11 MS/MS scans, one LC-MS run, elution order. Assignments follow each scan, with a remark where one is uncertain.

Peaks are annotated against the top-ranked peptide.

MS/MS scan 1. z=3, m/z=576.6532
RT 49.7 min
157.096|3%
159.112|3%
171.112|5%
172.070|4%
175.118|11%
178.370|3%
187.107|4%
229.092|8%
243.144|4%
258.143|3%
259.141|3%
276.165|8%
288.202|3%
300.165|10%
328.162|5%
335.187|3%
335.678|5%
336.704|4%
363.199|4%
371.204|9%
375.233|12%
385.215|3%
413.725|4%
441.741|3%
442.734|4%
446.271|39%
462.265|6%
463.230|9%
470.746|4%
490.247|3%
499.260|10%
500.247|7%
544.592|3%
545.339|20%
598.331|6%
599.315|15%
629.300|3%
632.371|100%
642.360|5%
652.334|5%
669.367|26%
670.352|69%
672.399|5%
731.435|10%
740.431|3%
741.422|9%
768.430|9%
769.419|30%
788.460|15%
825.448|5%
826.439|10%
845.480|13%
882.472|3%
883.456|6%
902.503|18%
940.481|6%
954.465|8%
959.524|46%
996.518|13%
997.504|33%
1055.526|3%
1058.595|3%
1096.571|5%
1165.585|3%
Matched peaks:
ion	m/z
int. VG	157.096
int. VS-CO	159.112
int. VA	171.112
int. GGG	172.070
y1	175.118
int. VS	187.107
int. GGGG	229.092
int. SVA	258.143
y2-NH3	259.141
y2	276.165
b6²⁺	335.678
b3	371.204
y3	375.233
b7²⁺	385.215
b8²⁺	413.725
y4	446.271
b10²⁺	470.746
b11-H2O²⁺	490.247
b11²⁺	499.260
b4	500.247
y5	545.339
b5	599.315
y6	632.371
a6	642.360
b6-H2O	652.334
b6	670.352
y7	731.435
a7	741.422
b7	769.419
y8	788.460
b8	826.439
y9	845.480
b9	883.456
y10	902.503
b10	940.481
y11	959.524
b11	997.504
y12	1058.595
b12	1096.571
b13-H2O	1165.585
ID: RVN[Deamidated]EVAVGGGGVSVAVTR
Probability correct: 0.98
Other candidates: nothing close
Elemental formula: C72H126N24O25
Monoisotopic mass: 1726.9326 Da
Error: +3.0 ppm

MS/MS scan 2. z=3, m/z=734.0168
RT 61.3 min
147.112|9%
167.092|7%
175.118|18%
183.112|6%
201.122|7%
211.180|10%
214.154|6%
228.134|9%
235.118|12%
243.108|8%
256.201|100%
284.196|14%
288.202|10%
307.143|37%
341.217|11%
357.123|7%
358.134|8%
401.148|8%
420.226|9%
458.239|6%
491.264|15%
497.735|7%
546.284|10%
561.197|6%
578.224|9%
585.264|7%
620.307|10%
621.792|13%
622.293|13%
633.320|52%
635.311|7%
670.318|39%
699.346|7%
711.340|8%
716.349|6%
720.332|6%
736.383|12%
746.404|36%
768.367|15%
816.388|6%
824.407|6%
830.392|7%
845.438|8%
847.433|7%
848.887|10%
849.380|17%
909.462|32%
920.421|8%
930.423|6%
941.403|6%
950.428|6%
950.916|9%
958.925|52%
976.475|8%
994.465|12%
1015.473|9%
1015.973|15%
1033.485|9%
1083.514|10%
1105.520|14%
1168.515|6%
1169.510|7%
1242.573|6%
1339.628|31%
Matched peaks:
ion	m/z
y1	147.112
int. NI	228.134
int. PH	235.118
int. NQ	243.108
a2	256.201
b2	284.196
y2	307.143
b3	341.217
int. NQD	358.134
y3	420.226
y4	491.264
y5	620.307
y10²⁺	621.792
y10²⁺ 13C	622.293
y11²⁺	670.318
int. PHEENI	720.332
y7	847.433
y14²⁺	848.887
y16²⁺	958.925
y8	976.475
y17²⁺	1015.473
y17²⁺ 13C	1015.973
y9	1105.520
y10	1242.573
y11	1339.628
ID: [Carbamidomethyl]-LLGYNQDPHEENIEALC[Carbamidomethyl]K
Probability correct: 0.80
Other candidates: nothing close

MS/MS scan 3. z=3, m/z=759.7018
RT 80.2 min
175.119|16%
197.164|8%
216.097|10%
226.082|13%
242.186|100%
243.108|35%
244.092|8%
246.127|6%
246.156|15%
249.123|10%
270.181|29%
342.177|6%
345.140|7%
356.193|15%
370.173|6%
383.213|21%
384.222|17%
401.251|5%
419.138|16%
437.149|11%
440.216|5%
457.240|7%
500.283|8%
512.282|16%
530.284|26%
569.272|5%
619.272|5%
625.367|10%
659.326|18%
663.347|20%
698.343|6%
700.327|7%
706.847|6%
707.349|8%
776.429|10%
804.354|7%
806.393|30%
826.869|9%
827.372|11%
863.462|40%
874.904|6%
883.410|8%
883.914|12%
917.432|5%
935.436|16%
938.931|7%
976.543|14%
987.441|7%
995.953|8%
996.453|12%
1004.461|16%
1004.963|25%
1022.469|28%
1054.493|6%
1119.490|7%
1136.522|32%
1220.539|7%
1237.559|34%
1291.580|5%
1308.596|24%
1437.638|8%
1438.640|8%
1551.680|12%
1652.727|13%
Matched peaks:
ion	m/z
y1	175.119
int. TN	216.097
int. NE-H2O	226.082
a2	242.186
int. NQ	243.108
int. NE	244.092
y2	246.156
b2	270.181
int. VNQ	342.177
int. TNE	345.140
int. NQL	356.193
y3	383.213
b3	384.222
int. NQLT	457.240
b4	512.282
y4	530.284
b5	625.367
y5	659.326
y6	806.393
y14²⁺	826.869
y14²⁺ 13C	827.372
y15-NH3²⁺	874.904
y15²⁺	883.410
y15²⁺ 13C	883.914
y7-H2O	917.432
y7	935.436
y16-NH3²⁺	938.931
y17-NH3²⁺	995.953
y17-NH3²⁺ 13C	996.453
y17²⁺	1004.461
y17²⁺ 13C	1004.963
y8	1022.469
y9-NH3	1119.490
y10-NH3	1220.539
y10	1237.559
y11-NH3	1291.580
y11	1308.596
y12	1437.638
y12 13C	1438.640
y13	1551.680
y14	1652.727
ID: [Carbamidomethyl]-IVNQLTNEATNSEFEFHAR
Probability correct: 0.70
Other candidates: nothing close

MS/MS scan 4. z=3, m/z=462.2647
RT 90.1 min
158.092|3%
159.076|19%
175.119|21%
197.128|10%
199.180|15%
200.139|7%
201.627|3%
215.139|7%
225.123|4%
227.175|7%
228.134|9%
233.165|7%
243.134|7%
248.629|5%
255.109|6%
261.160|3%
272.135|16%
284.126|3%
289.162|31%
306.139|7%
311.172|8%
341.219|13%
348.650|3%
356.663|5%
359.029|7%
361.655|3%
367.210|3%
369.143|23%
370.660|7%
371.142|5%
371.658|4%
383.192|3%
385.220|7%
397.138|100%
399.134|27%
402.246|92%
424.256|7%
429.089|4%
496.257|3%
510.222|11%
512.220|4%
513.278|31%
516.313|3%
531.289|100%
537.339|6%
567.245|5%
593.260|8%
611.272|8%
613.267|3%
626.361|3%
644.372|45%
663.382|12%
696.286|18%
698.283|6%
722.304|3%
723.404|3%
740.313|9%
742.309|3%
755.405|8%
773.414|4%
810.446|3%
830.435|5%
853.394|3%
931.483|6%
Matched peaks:
ion	m/z
y1-NH3	158.092
y1	175.119
int. LT-H2O	197.128
a2	199.180
int. IN-CO	200.139
y3²⁺	201.627
int. LT	215.139
int. LE-H2O	225.123
b2	227.175
int. IN	228.134
int. LE	243.134
y2-NH3	272.135
y2	289.162
b3	341.219
y3-NH3	385.220
y3	402.246
y4-H2O	513.278
y4	531.289
b5-H2O	537.339
y5-H2O	626.361
y5	644.372
b6-H2O	723.404
y6	830.435
y7	931.483
ID: IINLTE[Carbamidomethyl]LELNR
Probability correct: 0.75
Other candidates: nothing close

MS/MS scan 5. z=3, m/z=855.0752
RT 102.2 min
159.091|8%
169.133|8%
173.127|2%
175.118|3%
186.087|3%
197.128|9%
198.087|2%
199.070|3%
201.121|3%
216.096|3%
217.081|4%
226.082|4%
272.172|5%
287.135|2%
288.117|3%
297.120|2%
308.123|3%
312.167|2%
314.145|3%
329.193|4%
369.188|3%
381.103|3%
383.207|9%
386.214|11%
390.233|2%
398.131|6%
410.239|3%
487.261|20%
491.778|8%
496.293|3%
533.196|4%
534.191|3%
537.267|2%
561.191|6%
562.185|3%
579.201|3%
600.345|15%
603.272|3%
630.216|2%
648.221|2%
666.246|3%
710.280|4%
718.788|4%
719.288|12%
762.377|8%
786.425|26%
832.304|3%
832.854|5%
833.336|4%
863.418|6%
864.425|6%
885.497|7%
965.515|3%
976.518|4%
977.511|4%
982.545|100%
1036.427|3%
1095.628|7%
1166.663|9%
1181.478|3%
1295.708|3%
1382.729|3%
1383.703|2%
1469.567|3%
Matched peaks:
ion	m/z
immonium W	159.091
int. PV-CO	169.133
y1	175.118
int. GQ	186.087
int. PV	197.128
int. SE-H2O	199.070
a2	216.096
int. SE	217.081
b2-H2O	226.082
int. TGQ	287.135
int. SEA	288.117
int. GYS	308.123
y3-NH3	312.167
int. GQQ	314.145
y3	329.193
y4-NH3	369.188
int. PVW	383.207
y4	386.214
b4-H2O	398.131
y5	487.261
y9²⁺	491.778
int. LPVW	496.293
b5-H2O	561.191
b5	579.201
y6	600.345
b6-H2O	648.221
y7	786.425
y8	885.497
y9-NH3	965.515
y9	982.545
y10	1095.628
y11	1166.663
b11	1181.478
y12	1295.708
y13	1382.729
ID: ENN[Deamidated]GYSTTGQQSEALPVWITGPGR
Probability correct: 0.95
Other candidates: nothing close
Elemental formula: C110H167N31O40
Monoisotopic mass: 2562.1987 Da
Error: +2.0 ppm

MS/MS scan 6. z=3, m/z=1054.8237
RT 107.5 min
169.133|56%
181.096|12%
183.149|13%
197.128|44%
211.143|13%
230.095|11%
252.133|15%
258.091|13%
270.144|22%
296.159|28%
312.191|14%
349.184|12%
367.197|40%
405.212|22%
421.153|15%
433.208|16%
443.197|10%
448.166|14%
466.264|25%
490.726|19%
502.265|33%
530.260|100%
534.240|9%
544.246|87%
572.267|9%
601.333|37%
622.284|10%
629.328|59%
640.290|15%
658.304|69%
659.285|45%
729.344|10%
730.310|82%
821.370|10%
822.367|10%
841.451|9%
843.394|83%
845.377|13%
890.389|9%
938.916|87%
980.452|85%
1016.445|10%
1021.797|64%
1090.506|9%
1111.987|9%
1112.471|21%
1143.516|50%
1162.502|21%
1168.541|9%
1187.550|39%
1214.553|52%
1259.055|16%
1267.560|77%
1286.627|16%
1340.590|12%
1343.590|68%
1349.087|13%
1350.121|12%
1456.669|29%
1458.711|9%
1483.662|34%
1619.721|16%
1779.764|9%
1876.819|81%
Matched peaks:
ion	m/z
a2	169.133
int. PL-CO	183.149
b2	197.128
int. PL	211.143
int. PC[Carbamidomethyl]-CO	230.095
int. PTA-H2O	252.133
int. PC[Carbamidomethyl]	258.091
int. PTA	270.144
int. PPT	296.159
int. PLT	312.191
int. PPTA	367.197
int. PC[Carbamidomethyl]Y	421.153
int. PTAY	433.208
y4	443.197
b5	466.264
y9²⁺	490.726
int. PPTAY	530.260
int. PC[Carbamidomethyl]YI	534.240
y5	544.246
y10²⁺	572.267
a6	601.333
b6	629.328
y7	730.310
y8	843.394
y15²⁺	890.389
y16²⁺	938.916
y9	980.452
y28³⁺	1021.797
y20²⁺	1111.987
y10	1143.516
y21²⁺	1162.502
y11	1214.553
y23-NH3²⁺	1259.055
y23²⁺	1267.560
b13	1286.627
y24-NH3²⁺	1340.590
y12	1343.590
y24²⁺	1349.087
y13	1456.669
y27²⁺	1483.662
y14	1619.721
y15	1779.764
y16	1876.819
ID: VPPTAYPLTGSSDPC[Carbamidomethyl]YIEAYHLADTND[Dehydrated]GR
Probability correct: 0.75
Other candidates: VPPTAYPLTGSSDPC[Carbamidomethyl]YIEAYHLADT[Dehydrated]NDGR [0.10]
The site of the modification is ambiguous.

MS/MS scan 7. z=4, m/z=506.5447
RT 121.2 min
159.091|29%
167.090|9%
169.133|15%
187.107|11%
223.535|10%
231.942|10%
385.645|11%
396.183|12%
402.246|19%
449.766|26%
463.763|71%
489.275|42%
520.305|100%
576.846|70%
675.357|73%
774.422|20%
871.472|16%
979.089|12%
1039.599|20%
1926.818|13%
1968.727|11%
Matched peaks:
ion	m/z
immonium W	159.091
y3	402.246
b8²⁺	463.763
y4	489.275
b9²⁺	520.305
b10²⁺	576.846
y5	675.357
y6	774.422
y7	871.472
b9	1039.599
ID: HLGLH[Carbamidomethyl]TPIIIPVWSQVR
Probability correct: 0.15
Other candidates: H[Carbamidomethyl]LGLHTPIIIPVWSQVR [0.15]
The site of the modification is ambiguous.

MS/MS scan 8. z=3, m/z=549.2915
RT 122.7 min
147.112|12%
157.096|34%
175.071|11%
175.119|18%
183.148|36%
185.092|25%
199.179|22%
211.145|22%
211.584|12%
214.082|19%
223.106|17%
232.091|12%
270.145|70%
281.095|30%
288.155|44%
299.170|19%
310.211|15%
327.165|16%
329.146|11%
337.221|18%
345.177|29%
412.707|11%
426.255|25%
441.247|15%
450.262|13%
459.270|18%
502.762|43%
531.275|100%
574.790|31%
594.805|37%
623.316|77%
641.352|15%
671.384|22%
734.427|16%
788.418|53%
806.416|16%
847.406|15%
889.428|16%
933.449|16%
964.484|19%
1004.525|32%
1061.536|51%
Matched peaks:
ion	m/z
y1	147.112
b2	175.071
b3-H2O	270.145
b3	288.155
y3	441.247
y8²⁺	531.275
y9²⁺	574.790
y10²⁺	623.316
y7	964.484
y8	1061.536
ID: SSLLPSPTDLH[Carbamidomethyl]FFK
Probability correct: 0.60
Other candidates: SSLLPSPTD[Carbamidomethyl]LHFFK [0.05]
The site of the modification is ambiguous.

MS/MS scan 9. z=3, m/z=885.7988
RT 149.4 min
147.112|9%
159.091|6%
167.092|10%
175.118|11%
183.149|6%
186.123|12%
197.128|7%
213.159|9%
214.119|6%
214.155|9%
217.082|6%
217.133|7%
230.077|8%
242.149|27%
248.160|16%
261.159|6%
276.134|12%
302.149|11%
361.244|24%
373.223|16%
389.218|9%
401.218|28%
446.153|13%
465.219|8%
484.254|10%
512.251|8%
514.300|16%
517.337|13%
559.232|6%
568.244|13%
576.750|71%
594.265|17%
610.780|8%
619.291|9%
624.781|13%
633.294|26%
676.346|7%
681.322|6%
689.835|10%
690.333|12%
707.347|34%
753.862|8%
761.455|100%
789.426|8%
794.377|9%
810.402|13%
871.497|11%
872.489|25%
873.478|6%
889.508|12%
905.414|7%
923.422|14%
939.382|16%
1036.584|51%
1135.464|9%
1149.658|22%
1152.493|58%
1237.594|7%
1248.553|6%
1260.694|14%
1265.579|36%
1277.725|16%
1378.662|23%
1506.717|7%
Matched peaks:
ion	m/z
y1	147.112
a2	186.123
int. VI	213.159
b2	214.119
int. LQ-CO	214.155
int. SE	217.082
int. ND	230.077
int. LQ	242.149
y2	248.160
int. LF	261.159
int. FQ	276.134
int. PFG	302.149
y3	361.244
int. QLF	389.218
int. PFGV	401.218
int. SEND	446.153
b4	465.219
int. PFGVI	514.300
y5	517.337
b10-NH3²⁺	568.244
b10²⁺	576.750
b5	594.265
b11-NH3²⁺	624.781
b11²⁺	633.294
b12-NH3²⁺	681.322
b12²⁺	689.835
b12²⁺ 13C	690.333
b6	707.347
b13²⁺	753.862
y7	761.455
b7	794.377
b14²⁺	810.402
y8-H2O	871.497
y8-NH3	872.489
y8	889.508
b8-H2O	905.414
b8	923.422
y9	1036.584
b10-NH3	1135.464
y10	1149.658
b10	1152.493
b11-NH3	1248.553
y11-NH3	1260.694
b11	1265.579
y11	1277.725
b12	1378.662
b13	1506.717
ID: NVGH[Carbamidomethyl]EISENDLLQLFQPFGVITK
Probability correct: 0.70
Other candidates: nothing close

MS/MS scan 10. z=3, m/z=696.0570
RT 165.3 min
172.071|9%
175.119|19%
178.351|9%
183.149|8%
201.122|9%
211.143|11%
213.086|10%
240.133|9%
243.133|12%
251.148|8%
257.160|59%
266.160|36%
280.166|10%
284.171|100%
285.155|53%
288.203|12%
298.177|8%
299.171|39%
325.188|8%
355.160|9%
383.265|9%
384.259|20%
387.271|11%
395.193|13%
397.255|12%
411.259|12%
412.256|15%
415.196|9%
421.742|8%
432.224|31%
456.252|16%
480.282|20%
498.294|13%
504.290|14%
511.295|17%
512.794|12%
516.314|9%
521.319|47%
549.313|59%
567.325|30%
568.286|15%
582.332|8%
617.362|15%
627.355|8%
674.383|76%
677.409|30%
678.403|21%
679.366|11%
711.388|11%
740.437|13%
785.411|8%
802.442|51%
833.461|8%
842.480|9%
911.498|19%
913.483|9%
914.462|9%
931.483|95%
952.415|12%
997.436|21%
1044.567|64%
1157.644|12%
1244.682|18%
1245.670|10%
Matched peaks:
ion	m/z
b1	172.071
y1	175.119
int. SL	201.122
int. IE	243.133
a2	257.160
int. PSL-H2O	280.166
b2	285.155
y2	288.203
int. PSL	298.177
y3	387.271
int. PSLL	411.259
b3-NH3	415.196
b3	432.224
int. PSLLS	498.294
y4	516.314
y5	617.362
y6	674.383
b6-H2O	711.388
y7-NH3	785.411
y7	802.442
b7	842.480
b8-H2O	911.498
y8-NH3	914.462
y8	931.483
y9	1044.567
y10	1157.644
y11	1244.682
ID: [Carbamidomethyl]-NLFPSLLSIIEQGTEVLR
Probability correct: 0.85
Other candidates: nothing close
Elemental formula: C94H156N24O29
Monoisotopic mass: 2085.1470 Da
Error: +1.0 ppm

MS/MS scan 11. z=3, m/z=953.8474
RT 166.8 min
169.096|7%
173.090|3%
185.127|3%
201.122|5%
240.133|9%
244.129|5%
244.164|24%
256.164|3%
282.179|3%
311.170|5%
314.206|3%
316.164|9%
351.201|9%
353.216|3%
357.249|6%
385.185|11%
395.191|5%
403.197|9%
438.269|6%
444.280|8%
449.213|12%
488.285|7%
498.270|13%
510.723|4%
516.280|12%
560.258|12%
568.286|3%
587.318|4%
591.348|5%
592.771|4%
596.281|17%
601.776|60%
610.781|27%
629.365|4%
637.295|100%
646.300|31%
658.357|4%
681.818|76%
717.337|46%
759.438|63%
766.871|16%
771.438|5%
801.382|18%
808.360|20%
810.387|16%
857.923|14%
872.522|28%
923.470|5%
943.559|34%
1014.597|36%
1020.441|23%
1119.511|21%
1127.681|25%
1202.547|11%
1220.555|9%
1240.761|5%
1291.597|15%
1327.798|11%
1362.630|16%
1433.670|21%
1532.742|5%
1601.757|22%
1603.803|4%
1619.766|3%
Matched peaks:
ion	m/z
int. PA	169.096
int. TA	173.090
int. LA	185.127
int. VT	201.122
int. TAA	244.129
y2	244.164
int. LAA	256.164
int. ALP	282.179
int. SIL	314.206
int. PAF	316.164
int. AALP	353.216
y3	357.249
int. PAFS	403.197
y4	444.280
b4	449.213
b9²⁺	510.723
int. PAFSL	516.280
b10²⁺	560.258
a5	568.286
y5	591.348
b5	596.281
b11-H2O²⁺	601.776
b11²⁺	610.781
b12-H2O²⁺	637.295
b12²⁺	646.300
b13²⁺	681.818
b14²⁺	717.337
y7	759.438
b15²⁺	766.871
b16-H2O²⁺	801.382
b7	808.360
b16²⁺	810.387
b17-H2O²⁺	857.923
y8	872.522
b18²⁺	923.470
y9	943.559
y10	1014.597
b9	1020.441
b10	1119.511
y11	1127.681
b11-H2O	1202.547
b11	1220.555
y12	1240.761
b12	1291.597
y13	1327.798
b13	1362.630
b14	1433.670
b15	1532.742
b16-H2O	1601.757
b16	1619.766
ID: TD[Dehydrated]LHFPDPDVTAAAVSILAALPAFSLPK
Probability correct: 0.60
Other candidates: T[Dehydrated]DLHFPDPDVTAAAVSILAALPAFSLPK [0.25]
The site of the modification is ambiguous.

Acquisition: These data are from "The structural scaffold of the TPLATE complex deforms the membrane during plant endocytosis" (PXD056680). Taxon: Arabidopsis thaliana. Peptides were produced with trypsin as the protease.